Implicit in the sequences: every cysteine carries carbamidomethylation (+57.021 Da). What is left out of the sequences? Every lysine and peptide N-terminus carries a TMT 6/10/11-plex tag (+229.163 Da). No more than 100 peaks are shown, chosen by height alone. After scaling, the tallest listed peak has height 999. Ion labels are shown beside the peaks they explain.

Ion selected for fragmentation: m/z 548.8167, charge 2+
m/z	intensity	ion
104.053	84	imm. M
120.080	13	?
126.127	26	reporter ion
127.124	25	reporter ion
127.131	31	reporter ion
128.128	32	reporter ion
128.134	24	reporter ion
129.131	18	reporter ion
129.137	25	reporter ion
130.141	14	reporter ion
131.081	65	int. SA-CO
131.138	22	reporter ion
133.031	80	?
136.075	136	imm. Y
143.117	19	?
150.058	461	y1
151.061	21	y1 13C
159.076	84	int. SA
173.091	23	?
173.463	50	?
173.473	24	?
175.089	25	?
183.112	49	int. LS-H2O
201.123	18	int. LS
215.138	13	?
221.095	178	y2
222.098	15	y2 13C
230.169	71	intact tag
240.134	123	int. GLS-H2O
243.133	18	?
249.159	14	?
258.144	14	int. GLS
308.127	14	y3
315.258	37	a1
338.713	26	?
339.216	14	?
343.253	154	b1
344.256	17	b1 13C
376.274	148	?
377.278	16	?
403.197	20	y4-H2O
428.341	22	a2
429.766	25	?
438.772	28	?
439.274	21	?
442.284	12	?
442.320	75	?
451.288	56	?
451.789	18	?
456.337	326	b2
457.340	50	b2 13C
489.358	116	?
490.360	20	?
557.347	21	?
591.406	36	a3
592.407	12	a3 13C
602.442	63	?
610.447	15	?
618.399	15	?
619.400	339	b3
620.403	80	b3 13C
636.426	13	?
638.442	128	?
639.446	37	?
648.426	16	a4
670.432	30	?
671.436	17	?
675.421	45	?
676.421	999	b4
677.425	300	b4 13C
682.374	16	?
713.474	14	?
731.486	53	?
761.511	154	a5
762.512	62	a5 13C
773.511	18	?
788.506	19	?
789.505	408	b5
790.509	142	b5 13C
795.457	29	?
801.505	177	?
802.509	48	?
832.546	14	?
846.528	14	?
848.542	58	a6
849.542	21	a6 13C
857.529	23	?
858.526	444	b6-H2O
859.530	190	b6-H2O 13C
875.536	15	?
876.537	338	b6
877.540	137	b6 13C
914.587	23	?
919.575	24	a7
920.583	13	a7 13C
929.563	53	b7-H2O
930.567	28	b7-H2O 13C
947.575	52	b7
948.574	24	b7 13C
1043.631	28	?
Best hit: LLYGLSAM
Estimated confidence: 99%
Share of listed intensity explained: 78%; Bond coverage: 7 of 7; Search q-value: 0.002; Protein: Protein phosphatase 2C homolog 2 (CTHT_0050940, G0SD91); Species: Chaetomium thermophilum; Termini: one end was not made by the enzyme; Residues the ladder does not order: none

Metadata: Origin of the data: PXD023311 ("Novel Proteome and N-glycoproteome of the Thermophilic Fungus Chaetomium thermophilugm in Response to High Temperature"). Sample species: Thermochaetoides thermophila. Sample details: strain: CGMCC 3.17990; material: mycelium; medium: CCM medium; time: 3 days growth; temperature: 30, 50 and 55 °C mixed in one TMT set; fraction: 7. The enzyme used for digestion was trypsin. Data were collected with HCD fragmentation on Q Exactive Plus.